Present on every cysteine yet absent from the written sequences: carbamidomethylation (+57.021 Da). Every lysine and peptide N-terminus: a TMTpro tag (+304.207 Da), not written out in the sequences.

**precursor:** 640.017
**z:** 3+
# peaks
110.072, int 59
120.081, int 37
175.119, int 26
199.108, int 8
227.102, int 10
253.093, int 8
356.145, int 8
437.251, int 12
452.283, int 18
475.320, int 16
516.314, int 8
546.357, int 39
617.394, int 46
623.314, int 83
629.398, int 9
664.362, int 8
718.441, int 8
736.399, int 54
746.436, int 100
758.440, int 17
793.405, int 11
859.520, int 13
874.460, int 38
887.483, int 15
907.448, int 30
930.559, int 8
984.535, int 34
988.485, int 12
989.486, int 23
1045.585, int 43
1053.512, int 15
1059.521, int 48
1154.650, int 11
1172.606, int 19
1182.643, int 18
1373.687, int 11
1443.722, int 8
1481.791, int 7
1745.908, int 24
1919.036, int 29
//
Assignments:
y1: 175.12
y3: 437.25
y5: 623.31
y6: 736.40
y8: 988.49
y9: 1059.52
y10: 1172.61
y13: 1443.72
b2: 475.32
b3: 546.36
b4: 617.39
b5: 746.44
b6: 859.52
b7: 930.56
b8: 1045.59
b9: 1182.64
b12: 1481.79
a5: 718.44
a9: 1154.65
DH internal: 253.09
H immonium: 110.07
Peptide call: GLAAEIADHIGEYVR (near certain)
Modifications: only the fixed ones; Chemical formula: C79[13C]7H137N21[15N]2O26; Calculated mass: 1917.0281 Da; Intensity explained: 64%; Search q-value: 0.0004; Order taken from the database: G1-L2, G11-E12, Y13-V14

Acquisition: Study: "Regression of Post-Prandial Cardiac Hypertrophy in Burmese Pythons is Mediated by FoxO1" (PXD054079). Taxonomy: Python bivittatus. The sample: material: heart ventricle tissue; mixed: pooled feeding timepoints (TMT multiplex). Enzymatic digestion was performed using trypsin. Tandem mass spectra were obtained on Q Exactive HF-X. Note that fragments of known charge are reported as if singly charged.